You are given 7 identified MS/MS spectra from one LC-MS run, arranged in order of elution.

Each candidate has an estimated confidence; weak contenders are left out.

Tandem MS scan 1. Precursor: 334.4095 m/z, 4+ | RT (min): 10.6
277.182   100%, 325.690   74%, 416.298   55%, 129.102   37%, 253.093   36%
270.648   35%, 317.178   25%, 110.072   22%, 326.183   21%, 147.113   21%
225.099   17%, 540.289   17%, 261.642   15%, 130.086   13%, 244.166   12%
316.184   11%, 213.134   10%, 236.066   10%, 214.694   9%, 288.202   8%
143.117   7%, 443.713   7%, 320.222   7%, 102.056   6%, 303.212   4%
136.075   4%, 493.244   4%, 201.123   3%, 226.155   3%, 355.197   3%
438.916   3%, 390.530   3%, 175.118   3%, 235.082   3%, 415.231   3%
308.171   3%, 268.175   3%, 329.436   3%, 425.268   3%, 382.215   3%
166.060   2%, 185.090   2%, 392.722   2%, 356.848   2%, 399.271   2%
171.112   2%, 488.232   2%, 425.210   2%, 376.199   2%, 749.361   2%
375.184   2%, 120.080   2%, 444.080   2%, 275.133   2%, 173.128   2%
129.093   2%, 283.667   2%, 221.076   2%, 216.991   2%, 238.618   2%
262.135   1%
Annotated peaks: 102.056 E immonium, 110.072 H immonium, 129.102 y(1)-H2O, 130.086 y(1)-NH3, 147.113 y(1), 185.090 b(2)-H2O, 375.184 y(6)++, 443.713 y(7)++, 493.244 y(8)++, 749.361 y(6)
Suggested sequence: TTM[+15.9949]VHGERMEK (0.90)
Calculated mass: 1333.6119 Da; Backbone bonds with an ion: 4 of 10

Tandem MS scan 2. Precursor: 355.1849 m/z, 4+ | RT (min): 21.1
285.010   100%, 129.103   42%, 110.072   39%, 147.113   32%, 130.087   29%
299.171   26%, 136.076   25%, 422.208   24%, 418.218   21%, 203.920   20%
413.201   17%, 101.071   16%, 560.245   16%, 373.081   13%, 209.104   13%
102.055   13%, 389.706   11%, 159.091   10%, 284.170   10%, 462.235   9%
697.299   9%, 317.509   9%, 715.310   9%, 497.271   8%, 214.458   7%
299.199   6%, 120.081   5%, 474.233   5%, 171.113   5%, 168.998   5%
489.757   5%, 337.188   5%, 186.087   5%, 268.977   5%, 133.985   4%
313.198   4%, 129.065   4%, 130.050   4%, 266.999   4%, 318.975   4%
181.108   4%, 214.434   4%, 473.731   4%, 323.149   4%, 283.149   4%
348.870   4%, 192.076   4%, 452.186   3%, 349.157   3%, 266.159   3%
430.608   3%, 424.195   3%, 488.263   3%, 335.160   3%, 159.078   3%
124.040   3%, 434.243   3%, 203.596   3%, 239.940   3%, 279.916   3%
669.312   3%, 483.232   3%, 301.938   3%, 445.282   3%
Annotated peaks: 101.071 Q immonium, 110.072 H immonium, 129.103 y(1)-H2O, 130.087 y(1)-NH3, 136.076 Y immonium, 147.113 y(1), 171.113 b(2), 266.159 y(2)-H2O, 284.170 y(2), 299.171 b(3), 413.201 y(7)-H2O++, 422.208 y(7)++, 462.235 b(4)
Suggested sequence: IGQYLSSNRDHK (0.98)
Calculated mass: 1416.7110 Da; Backbone bonds with an ion: 6 of 11; Protein's organism: Mus musculus

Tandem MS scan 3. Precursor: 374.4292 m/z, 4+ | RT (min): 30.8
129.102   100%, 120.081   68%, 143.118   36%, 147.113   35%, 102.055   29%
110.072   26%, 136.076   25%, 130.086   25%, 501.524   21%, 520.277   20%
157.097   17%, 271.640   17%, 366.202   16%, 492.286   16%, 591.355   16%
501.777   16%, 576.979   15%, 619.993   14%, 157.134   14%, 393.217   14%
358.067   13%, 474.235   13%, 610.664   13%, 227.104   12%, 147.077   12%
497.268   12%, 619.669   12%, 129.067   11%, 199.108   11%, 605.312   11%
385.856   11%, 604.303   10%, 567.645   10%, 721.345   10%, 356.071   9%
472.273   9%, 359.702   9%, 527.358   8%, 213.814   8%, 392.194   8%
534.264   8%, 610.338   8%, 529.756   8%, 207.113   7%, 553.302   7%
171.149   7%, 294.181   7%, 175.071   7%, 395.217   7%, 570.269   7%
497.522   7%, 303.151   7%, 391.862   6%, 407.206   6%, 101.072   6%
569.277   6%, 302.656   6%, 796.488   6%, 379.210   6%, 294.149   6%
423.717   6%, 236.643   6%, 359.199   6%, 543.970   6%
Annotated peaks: 102.055 E immonium, 110.072 H immonium, 120.081 F immonium, 129.102 y(1)-H2O, 130.086 y(1)-NH3, 147.113 y(1), 207.113 a(2), 294.149 a(3), 366.202 y(6)++, 391.862 y(10)+++, 392.194 y(10)+++ iso1, 423.717 y(7)++, 474.235 y(8)++, 529.756 y(9)-H2O++
Suggested sequence: FSSPETDSHRFGK (0.90)
Calculated mass: 1493.6899 Da; Backbone bonds with an ion: 5 of 12; Protein's organism: Mus musculus

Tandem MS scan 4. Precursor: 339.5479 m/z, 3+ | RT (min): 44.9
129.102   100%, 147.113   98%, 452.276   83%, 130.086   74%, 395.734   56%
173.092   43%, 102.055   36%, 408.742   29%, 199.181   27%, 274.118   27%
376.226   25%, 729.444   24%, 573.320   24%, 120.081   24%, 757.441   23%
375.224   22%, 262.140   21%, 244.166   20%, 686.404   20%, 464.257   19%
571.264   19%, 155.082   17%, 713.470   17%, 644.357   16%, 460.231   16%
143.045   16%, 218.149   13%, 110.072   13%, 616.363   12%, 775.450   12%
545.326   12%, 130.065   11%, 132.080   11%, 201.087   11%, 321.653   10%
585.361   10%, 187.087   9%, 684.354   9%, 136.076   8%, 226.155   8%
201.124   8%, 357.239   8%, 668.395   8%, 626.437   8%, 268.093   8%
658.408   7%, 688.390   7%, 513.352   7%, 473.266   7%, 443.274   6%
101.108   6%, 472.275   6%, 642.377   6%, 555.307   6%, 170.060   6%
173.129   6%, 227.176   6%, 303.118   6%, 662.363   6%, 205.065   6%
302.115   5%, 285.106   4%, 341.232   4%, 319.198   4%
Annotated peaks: 101.108 K immonium, 129.102 y(1)-H2O, 130.086 y(1)-NH3, 147.113 y(1), 199.181 a(2), 201.124 y(2)-NH3, 218.149 y(2), 227.176 b(2), 319.198 y(3), 341.232 int(LAR), 395.734 y(7)++, 443.274 y(8)-H2O++, 452.276 y(8)++
Suggested sequence: ILARLMTAK (0.99)
Calculated mass: 1015.6212 Da; Backbone bonds with an ion: 5 of 8; Protein's organism: Mus musculus

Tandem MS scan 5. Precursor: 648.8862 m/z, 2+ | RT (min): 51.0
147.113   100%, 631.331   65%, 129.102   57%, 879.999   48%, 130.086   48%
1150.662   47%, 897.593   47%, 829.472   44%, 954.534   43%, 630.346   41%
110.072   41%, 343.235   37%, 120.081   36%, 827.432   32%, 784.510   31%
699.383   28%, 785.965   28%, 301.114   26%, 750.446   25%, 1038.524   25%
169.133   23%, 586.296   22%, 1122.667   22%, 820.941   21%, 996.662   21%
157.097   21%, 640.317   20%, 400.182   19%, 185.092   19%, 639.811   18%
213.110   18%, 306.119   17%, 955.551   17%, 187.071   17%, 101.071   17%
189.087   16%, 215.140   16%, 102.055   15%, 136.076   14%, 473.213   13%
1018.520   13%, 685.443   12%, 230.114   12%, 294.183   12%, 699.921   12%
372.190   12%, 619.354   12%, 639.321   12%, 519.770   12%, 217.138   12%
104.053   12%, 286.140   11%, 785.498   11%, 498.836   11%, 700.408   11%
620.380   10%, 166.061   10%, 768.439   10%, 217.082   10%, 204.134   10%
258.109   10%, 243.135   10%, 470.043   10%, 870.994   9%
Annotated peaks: 102.055 E immonium, 129.102 y(1)-H2O, 130.086 y(1)-NH3, 147.113 y(1), 286.140 int(GEV), 301.114 b(4), 343.235 y(3), 372.190 a(5), 400.182 b(5), 498.836 y(9)++, 620.380 y(12)++, 685.443 y(6), 768.439 b(8), 784.510 y(7), 897.593 y(8), 954.534 b(10), 996.662 y(9), 1122.667 a(12), 1150.662 b(12)
Suggested sequence: GGGEVIVRVSPVK (0.99)
Calculated mass: 1295.7561 Da; Backbone bonds with an ion: 8 of 12; Protein's organism: Mus musculus

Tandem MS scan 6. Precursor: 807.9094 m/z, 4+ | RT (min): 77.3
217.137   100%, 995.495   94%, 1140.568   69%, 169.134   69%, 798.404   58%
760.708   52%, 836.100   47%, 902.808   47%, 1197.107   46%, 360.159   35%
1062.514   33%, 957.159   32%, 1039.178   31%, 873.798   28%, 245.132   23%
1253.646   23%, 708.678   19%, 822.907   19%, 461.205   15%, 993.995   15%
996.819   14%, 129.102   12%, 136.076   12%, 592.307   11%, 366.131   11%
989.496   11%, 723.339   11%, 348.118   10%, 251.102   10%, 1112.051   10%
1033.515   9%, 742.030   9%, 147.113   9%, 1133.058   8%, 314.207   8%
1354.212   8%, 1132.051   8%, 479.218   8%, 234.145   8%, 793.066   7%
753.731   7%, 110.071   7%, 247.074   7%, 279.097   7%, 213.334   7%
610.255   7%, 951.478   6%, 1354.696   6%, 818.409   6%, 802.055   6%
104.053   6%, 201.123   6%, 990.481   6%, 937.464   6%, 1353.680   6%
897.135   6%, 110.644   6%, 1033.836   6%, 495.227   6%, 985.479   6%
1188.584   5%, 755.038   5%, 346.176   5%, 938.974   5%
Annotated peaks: 104.053 M immonium, 110.071 H immonium, 129.102 y(1)-H2O, 136.076 Y immonium, 147.113 y(1), 201.123 int(SL), 217.137 a(2), 234.145 y(2), 245.132 b(2), 247.074 int(MD), 251.102 int(YS), 279.097 int(DY), 314.207 int(SLL), 348.118 int(DYS-H2O), 360.159 b(3), 366.131 int(DYS), 610.255 b(5), 708.678 y(18)+++, 723.339 b(6), 760.708 y(20)+++, 798.404 y(21)+++, 818.409 y(8), 822.907 y(14)++, 836.100 y(22)+++, 873.798 y(23)+++, 902.808 y(24)+++, 957.159 y(25)+++, 985.479 b(17)++, 993.995 y(17)++, 995.495 y(26)+++, 1039.178 y(27)+++, 1062.514 y(18)++, 1112.051 y(19)++, 1132.051 y(20)-NH3++, 1140.568 y(20)++, 1188.584 y(21)-NH3++, 1197.107 y(21)++, 1253.646 y(22)++
Suggested sequence: IMDYSLLLGVHNIDQQERERQAEGAQSK (0.99)
Calculated mass: 3227.5993 Da; Backbone bonds with an ion: 16 of 27; Protein's organism: Mus musculus

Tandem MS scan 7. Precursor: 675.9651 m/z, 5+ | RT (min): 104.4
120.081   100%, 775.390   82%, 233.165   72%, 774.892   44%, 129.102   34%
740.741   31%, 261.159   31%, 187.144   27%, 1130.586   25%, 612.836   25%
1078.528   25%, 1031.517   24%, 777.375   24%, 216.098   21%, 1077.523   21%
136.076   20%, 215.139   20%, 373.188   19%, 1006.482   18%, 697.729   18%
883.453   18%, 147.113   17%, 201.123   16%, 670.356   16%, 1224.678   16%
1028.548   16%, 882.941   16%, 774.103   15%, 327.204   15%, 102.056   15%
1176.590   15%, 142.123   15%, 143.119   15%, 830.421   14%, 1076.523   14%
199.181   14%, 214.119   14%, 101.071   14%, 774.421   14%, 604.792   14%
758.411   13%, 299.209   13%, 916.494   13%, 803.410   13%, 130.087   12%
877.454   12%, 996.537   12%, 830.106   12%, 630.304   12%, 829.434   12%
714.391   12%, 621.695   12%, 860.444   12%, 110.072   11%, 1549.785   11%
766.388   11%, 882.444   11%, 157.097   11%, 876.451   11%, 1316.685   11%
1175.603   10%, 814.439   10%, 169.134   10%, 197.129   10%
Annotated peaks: 101.071 Q immonium, 102.056 E immonium, 129.102 a(2), 130.087 y(1)-NH3, 147.113 y(1), 157.097 b(2), 201.123 y(2)-NH3, 214.119 b(3), 299.209 a(4), 327.204 b(4), 612.836 y(11)++, 621.695 y(17)+++, 697.729 y(19)+++, 714.391 y(6), 740.741 y(20)+++, 1028.548 y(9), 1224.678 y(11)
Suggested sequence: GVGIISEGNETVEDIAARLNIPVSQVNPREAK (0.90)
Calculated mass: 3374.7794 Da; Backbone bonds with an ion: 10 of 31; Protein's organism: Mus musculus

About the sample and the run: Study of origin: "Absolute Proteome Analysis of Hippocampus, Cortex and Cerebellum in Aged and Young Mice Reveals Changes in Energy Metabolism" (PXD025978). Sample: Mus musculus. Sample conditions: strain: C57BL/10J; extract: SDS lysate, MED FASP LysC and trypsin digest. Protease used: trypsin. Mass spectrometer: Q Exactive HF. Fragmentation method: HCD.